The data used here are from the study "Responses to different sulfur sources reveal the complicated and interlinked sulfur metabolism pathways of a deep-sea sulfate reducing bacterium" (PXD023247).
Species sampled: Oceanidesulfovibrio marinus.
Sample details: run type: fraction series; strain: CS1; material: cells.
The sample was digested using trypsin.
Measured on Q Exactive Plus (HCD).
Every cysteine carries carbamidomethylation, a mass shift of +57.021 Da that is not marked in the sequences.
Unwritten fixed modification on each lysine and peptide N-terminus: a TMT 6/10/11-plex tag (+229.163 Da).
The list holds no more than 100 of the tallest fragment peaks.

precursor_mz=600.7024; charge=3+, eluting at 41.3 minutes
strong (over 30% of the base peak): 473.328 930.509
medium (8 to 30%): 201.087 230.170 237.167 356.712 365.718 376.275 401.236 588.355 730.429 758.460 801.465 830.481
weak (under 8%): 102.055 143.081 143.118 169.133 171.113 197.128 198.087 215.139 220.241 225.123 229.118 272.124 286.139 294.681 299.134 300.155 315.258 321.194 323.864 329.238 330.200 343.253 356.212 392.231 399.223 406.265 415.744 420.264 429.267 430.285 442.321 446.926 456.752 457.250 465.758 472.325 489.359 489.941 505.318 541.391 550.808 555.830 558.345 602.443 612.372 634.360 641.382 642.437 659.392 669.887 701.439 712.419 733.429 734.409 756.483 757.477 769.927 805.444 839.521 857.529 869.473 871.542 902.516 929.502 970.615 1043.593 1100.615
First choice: VIVTNTIPVEEK - highly likely, 90%
Elemental formula: C76[13C]8H144N16[15N]2O24 | Error: +2.4 ppm | Backbone bonds with an ion: 11 of 11 | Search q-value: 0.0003 | Source protein: Ribose-phosphate pyrophosphokinase (prs, A0A6P1ZM53) | Protein positions: 267-278 | Neutral mass: 1799.085 Da
Fragment ions: {"376.275": "y1", "505.318": "y2", "634.360": "y3", "733.429": "y4", "830.481": "y5", "415.744": "y5++", "329.238": "b1", "442.321": "b2", "541.391": "b3", "642.437": "b4", "756.483": "b5", "857.529": "b6", "970.615": "b7", "839.521": "b6-H2O", "102.055": "E immonium", "230.170": "whole tag"}
Further peaks fit a co-eluting peptide: LSQTAAEIGLDPK, charge 3, m/z 601.02; its peaks: b2 430.285, y2 473.328, b3 558.345, y3 588.355, b4 659.392, y4 701.439, b5 730.429, y5 758.460, b6 801.465, y6 871.542, b7 930.509, b8 1043.593, b9 1100.615